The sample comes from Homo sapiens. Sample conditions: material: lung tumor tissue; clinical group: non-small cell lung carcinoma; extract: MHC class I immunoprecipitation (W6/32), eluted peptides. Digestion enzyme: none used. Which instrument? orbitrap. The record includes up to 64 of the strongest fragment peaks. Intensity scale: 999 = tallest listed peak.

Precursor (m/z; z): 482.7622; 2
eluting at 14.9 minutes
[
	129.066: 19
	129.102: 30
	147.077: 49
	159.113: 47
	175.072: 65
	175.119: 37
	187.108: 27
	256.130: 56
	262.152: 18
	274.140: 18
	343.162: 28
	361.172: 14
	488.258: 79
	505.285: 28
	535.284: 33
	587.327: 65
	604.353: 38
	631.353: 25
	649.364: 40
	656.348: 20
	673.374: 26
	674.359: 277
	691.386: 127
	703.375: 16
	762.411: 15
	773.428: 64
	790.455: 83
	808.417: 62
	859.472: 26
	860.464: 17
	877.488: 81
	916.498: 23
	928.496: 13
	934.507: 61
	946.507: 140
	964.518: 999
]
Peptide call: SSVSVSRSR - 0.99
Mods: none | Elemental formula: C37H69N15O15 | Monoisotopic mass: 963.5098 Da | Mass error: +0.1 ppm | Share of listed intensity explained: 83% | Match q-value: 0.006 | Protein: Keratin, type II cytoskeletal 6A (KRT6A, P02538) | Protein's organism: Homo sapiens | Observed mass: 963.510 Da
Peak annotations: 147.077 is a2; 159.113 is internal-SV-CO; 175.072 is b2; 175.119 is y1; 187.108 is internal-SV; 256.130 is b3-H2O; 262.152 is y2; 274.140 is b3; 343.162 is b4-H2O; 361.172 is b4; 488.258 is y4-NH3; 505.285 is y4; 587.327 is y5-NH3; 604.353 is y5; 673.374 is y6-H2O; 674.359 is y6-NH3; 691.386 is y6; 703.375 is b7; 773.428 is y7-NH3; 790.455 is y7; 859.472 is y8-H2O; 860.464 is y8-NH3; 877.488 is y8; 964.518 is p